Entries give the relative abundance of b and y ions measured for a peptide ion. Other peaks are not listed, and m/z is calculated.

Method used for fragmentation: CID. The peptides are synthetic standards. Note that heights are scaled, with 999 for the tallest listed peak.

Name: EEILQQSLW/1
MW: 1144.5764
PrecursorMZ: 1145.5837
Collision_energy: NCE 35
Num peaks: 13
318.181 1 y2+
372.177 38 b3+
405.213 2 y3+
485.261 26 b4+
533.272 62 y4+
613.319 70 b5+
661.330 93 y5+
741.378 147 b6+
774.414 74 y6+
828.410 252 b7+
887.499 56 y7+
941.494 999 b8+
1016.541 5 y8+

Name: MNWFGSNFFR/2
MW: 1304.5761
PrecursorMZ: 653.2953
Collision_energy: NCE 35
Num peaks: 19
246.091 162 b2+
322.187 128 y2+
364.180 5 y6++
432.170 377 b3+
469.256 94 y3+
530.754 269 y8++
579.238 264 b4+
583.299 101 y4+
587.775 98 y9++
636.260 396 b5+
670.331 181 y5+
723.292 24 b6+
727.352 999 y6+
837.335 30 b7+
874.421 790 y7+
984.403 37 b8+
1060.500 506 y8+
1131.472 68 b9+
1174.543 39 y9+

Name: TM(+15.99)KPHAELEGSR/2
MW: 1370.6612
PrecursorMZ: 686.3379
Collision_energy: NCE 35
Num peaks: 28
249.090 85 b2+
262.151 5 y2+
319.172 63 y3+
345.674 3 y6++
377.185 51 b3+
381.193 1 y7++
406.192 5 b7++
448.215 29 y4+
449.723 44 y8++
474.238 7 b4+
498.249 64 y9++
527.255 9 b9++
555.766 12 b10++
561.299 74 y5+
562.296 266 y10++
599.282 20 b11++
611.297 33 b5+
635.814 44 y11++
690.342 17 y6+
761.379 75 y7+
811.377 46 b7+
898.438 95 y8+
924.461 15 b8+
995.490 999 y9+
1053.503 41 b9+
1110.525 7 b10+
1123.585 73 y10+
1197.557 11 b11+

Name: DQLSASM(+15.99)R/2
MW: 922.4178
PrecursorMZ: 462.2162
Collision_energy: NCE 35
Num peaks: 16
175.119 40 y1+
244.093 617 b2+
284.131 6 y5++
322.154 49 y2+
340.673 16 y6++
357.177 306 b3+
404.703 44 y7++
409.186 259 y3+
444.209 449 b4+
480.223 317 y4+
515.246 61 b5+
567.255 999 y5+
602.278 23 b6+
680.340 739 y6+
749.313 24 b7+
808.398 1 y7+